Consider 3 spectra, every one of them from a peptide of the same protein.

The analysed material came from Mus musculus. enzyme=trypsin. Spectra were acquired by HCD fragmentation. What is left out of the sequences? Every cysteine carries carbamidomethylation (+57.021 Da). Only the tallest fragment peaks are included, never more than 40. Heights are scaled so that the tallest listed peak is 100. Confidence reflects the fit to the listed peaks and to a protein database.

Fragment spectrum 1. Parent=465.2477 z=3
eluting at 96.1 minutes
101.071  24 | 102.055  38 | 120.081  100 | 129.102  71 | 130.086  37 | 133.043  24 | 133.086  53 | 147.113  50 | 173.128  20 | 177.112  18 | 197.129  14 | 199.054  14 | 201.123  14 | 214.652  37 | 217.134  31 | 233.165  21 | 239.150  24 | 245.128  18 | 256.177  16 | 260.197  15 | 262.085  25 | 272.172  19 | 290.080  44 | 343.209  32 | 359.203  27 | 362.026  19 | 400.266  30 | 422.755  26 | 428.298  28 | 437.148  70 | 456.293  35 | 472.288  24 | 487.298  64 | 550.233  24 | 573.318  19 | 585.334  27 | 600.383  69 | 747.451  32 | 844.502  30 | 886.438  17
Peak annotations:
y1 +K: 147.113
y3 +PR: 400.266
y4 +S: 487.298
y5 +L: 600.383
y6 +F: 747.451
y7 +P: 844.502
y7++: 422.755
b2 +CE: 290.080
b3 +F: 437.148
b4 +L: 550.233
y1-H2O: 129.102
y1-NH3: 130.086
a1: 133.043
a2: 262.085
internal-LS-CO: 173.128
internal-LS: 201.123
internal-PF-CO: 217.134
internal-PF: 245.128
immonium E: 102.055
immonium F: 120.081
ID: CEFLPFLSPRK, probability 99%

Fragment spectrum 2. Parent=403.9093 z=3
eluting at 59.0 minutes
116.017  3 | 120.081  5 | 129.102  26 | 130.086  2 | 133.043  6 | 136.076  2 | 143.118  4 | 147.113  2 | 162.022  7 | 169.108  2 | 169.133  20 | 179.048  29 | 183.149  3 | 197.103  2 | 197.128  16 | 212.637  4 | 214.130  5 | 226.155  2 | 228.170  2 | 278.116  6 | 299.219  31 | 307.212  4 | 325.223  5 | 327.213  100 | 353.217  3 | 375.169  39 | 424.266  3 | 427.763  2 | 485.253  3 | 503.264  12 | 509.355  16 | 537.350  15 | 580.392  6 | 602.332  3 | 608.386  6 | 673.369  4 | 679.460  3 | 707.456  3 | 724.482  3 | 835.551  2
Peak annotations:
y1 +C: 179.048
y2 +V: 278.116
y3 +P: 375.169
y4 +K: 503.264
y5 +V: 602.332
y6 +A: 673.369
b2 +RG: 214.130
b3 +L: 327.213
b4 +P: 424.266
b4++: 212.637
b5 +L: 537.350
b6 +A: 608.386
b7 +V: 707.456
b8 +K: 835.551
y4-H2O: 485.253
b2-NH3: 197.103
a3: 299.219
a5: 509.355
a6: 580.392
a7: 679.460
internal-PV-CO: 169.133
internal-PV: 197.128
internal-KP: 226.155
internal-VK: 228.170
internal-VKP: 325.223
immonium C(cam): 133.043
ID: RGLPLAVKPVC, probability 99%

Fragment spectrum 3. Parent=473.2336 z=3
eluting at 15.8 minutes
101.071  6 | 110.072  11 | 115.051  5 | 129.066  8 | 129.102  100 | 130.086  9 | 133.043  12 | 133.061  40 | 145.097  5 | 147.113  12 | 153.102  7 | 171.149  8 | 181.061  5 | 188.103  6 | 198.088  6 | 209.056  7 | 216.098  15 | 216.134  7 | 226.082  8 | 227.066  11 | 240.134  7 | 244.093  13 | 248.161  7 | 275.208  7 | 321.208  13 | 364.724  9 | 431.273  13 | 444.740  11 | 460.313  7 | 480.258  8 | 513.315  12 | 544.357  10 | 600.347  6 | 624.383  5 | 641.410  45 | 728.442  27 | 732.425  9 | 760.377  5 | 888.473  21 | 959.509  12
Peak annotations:
y1 +K: 147.113
y3 +QR: 431.273
y4 +L: 544.357
y5 +P: 641.410
y5++: 321.208
y6 +S: 728.442
y6++: 364.724
y7 +C: 888.473
y7++: 444.740
y8 +A: 959.509
y8++: 480.258
b2 +DQ: 244.093
y1-H2O: 129.102
y1-NH3: 130.086
y5-NH3: 624.383
b2-H2O: 226.082
b2-NH3: 227.066
a2: 216.098
immonium Q: 101.071
immonium C(cam): 133.043
ID: DQNTACSPLQRK, probability 99%

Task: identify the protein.
Dihydropyrimidine dehydrogenase [NADP(+)] (Dpyd, Q8CHR6).

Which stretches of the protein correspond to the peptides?
CEFLPFLSPRK (385-395), DQNTACSPLQRK (899-910), RGLPLAVKPVC (1015-1025).

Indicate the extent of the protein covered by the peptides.
3% coverage, from 34 of 1025 residues.